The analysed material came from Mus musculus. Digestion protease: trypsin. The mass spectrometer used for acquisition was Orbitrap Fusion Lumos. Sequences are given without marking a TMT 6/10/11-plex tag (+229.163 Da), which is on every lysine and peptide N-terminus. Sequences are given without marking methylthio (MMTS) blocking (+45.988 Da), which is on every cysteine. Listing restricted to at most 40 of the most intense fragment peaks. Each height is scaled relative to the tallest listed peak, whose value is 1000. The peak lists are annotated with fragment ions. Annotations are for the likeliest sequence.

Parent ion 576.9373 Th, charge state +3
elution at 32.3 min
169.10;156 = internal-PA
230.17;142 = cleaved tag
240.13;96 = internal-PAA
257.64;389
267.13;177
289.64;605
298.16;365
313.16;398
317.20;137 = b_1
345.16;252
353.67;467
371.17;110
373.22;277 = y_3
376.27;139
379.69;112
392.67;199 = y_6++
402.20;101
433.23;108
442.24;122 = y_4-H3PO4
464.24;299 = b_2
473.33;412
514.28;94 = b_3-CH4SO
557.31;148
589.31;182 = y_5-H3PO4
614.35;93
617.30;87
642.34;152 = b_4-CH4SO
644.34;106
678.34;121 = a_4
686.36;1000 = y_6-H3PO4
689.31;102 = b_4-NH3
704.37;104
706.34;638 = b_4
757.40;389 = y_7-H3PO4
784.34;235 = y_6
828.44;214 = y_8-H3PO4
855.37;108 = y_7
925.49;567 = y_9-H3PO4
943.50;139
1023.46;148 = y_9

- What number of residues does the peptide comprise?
  The peptide has 13 residues.

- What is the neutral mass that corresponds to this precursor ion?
  1727.790 Da; that is (m/z − 1.00728) times 3.

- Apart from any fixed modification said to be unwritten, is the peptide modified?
  Yes, it has oxidation on M2 and phosphorylation on S10.

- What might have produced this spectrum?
  * SM(+15.99)NQPAAPFS(+79.97)PTR | firm

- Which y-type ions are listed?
  y3, y6, y7 and y9.